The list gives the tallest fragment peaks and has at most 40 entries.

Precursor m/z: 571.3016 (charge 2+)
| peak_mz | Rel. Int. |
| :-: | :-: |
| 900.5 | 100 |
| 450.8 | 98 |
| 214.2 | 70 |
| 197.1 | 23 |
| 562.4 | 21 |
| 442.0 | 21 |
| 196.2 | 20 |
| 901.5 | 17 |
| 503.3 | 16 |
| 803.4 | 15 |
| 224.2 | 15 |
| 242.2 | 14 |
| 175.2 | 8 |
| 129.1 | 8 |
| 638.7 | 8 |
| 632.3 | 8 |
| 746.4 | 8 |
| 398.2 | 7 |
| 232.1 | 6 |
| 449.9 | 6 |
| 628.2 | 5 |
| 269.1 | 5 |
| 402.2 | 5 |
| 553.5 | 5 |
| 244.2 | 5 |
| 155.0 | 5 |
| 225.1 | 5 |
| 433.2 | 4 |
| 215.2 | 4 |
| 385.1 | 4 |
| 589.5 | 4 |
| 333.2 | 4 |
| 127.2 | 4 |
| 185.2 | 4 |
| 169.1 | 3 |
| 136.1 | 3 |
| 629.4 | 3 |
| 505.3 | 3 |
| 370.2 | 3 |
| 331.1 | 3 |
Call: QIPGNETAVGR [0.99]
Formula: C47H80N16O17
Monoisotopic mass: 1140.5887 Da
Precursor error: -0.1 ppm
Explained intensity: 74%
Bond coverage: 8 of 10
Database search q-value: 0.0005
Stretches of unproven order: Q1-I2, T7-A8
What each peak is: 900.5: y9; 450.8: y9 2+; 214.2: a2; 562.4: parent-H2O 2+; 442.0: y9-H2O 2+; 901.5: y9 isotope; 503.3: y5; 803.4: y8; 224.2: b2-H2O; 242.2: b2; 175.2: y1; 632.3: y6; 746.4: y7; 232.1: y2; 385.1: y4-NH3; 331.1: y3

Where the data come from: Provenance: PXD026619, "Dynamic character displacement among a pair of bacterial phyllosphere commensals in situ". The study covers Rhizobium sp. Leaf68 and Sphingomonas sp. Leaf257. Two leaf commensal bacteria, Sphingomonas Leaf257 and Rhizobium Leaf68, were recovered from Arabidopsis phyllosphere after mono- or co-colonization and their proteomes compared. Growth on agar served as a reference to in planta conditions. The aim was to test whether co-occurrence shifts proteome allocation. The digest was prepared with trypsin. Mass spectrometer: Orbitrap Fusion. Fragmentation method: HCD. MS2 resolution: low (0.5 m/z tolerance).